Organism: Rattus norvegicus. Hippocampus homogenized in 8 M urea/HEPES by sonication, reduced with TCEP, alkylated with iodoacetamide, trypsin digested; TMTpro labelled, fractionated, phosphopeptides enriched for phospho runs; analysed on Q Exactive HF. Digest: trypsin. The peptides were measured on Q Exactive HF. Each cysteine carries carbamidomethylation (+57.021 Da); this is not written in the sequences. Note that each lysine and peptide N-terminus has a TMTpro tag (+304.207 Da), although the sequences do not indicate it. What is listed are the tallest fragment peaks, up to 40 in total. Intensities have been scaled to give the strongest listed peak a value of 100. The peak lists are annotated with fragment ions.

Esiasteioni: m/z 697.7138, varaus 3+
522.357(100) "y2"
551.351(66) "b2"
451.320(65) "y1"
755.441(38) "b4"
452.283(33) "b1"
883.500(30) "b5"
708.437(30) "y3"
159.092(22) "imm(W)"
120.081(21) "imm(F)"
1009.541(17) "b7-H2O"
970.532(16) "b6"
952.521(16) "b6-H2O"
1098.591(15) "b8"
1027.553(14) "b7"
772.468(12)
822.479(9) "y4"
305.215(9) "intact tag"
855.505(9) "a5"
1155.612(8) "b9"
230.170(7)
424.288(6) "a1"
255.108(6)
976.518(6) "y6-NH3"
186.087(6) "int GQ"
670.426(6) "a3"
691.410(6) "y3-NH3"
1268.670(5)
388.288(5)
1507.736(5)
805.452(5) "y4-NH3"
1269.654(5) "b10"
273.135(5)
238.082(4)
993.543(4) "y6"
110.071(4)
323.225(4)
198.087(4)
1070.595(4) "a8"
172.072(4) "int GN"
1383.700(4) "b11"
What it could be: {"FVFGQSGAGNNWAK": 0.99}
Molecular formula: C84[13C]14H145N21[15N]4O25; Matched intensity: 90%; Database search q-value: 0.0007; Precursor neutral mass: 2090.120 Da